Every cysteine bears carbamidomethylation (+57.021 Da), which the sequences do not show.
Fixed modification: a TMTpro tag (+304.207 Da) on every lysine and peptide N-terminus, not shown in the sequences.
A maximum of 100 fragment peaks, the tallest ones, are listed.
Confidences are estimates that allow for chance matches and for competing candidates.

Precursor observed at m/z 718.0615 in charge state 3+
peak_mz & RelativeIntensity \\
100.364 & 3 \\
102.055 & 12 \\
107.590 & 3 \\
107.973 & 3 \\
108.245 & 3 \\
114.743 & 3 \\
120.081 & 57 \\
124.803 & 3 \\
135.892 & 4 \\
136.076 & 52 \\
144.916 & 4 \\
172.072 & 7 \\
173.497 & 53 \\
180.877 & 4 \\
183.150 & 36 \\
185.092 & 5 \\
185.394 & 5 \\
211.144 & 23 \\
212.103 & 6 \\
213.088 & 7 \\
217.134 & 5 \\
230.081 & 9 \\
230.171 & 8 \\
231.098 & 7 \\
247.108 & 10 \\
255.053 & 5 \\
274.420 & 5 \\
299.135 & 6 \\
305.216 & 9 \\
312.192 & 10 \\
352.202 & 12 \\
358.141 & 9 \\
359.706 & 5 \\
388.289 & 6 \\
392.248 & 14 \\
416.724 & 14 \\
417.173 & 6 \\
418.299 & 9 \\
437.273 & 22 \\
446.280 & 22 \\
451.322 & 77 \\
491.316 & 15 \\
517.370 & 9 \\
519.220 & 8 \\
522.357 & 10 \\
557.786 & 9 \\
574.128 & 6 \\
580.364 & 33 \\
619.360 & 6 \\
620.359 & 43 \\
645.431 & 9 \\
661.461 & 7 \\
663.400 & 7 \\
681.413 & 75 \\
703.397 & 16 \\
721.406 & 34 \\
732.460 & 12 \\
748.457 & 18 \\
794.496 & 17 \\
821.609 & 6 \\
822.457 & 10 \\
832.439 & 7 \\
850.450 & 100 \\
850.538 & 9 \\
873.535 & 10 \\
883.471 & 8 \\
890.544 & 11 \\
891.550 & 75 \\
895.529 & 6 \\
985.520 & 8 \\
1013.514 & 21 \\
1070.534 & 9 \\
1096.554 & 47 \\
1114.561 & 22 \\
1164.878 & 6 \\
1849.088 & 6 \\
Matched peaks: 451.322 -> y1, 580.364 -> y2, 681.413 -> y3, 794.496 -> y4, 891.550 -> y5, 446.280 -> y5++, 392.248 -> b1, 491.316 -> b2, 620.359 -> b3, 721.406 -> b4, 850.450 -> b5, 1013.514 -> b6, 1114.561 -> b7, 663.400 -> y3-H2O, 873.535 -> y5-H2O, 437.273 -> y5-H2O++, 703.397 -> b4-H2O, 832.439 -> b5-H2O, 1096.554 -> b7-H2O, 822.457 -> a5, 985.520 -> a6, 183.150 -> internal-PL-CO, 211.144 -> internal-PL, 213.088 -> internal-ET-H2O, 231.098 -> internal-ET, 312.192 -> internal-PLT, 102.055 -> imm. E, 120.081 -> imm. F, 136.076 -> imm. Y, 305.216 -> tag ion
Interpretation: SVETEYTFPLTEK, almost certain
Modified residues: only the fixed ones
Precursor error: +1.4 ppm
Source protein: Large ribosomal subunit protein uL10 (Rplp0, P14869)
Species: Mus musculus
Precursor neutral mass: 2151.163 Da
Peptide ends: one end was not made by the enzyme
Order not fixed by the main ion series: none

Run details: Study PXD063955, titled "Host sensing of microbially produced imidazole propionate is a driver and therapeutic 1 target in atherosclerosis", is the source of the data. Sample source (organism): Mus musculus. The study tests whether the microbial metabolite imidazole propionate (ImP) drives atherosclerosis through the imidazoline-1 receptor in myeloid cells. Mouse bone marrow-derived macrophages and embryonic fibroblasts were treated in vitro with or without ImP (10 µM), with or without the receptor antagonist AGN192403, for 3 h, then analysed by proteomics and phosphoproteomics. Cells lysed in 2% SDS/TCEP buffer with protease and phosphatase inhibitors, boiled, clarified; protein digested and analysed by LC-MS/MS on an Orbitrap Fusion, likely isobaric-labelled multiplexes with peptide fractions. The protease here was trypsin. How were the spectra acquired? On Orbitrap Fusion, using HCD.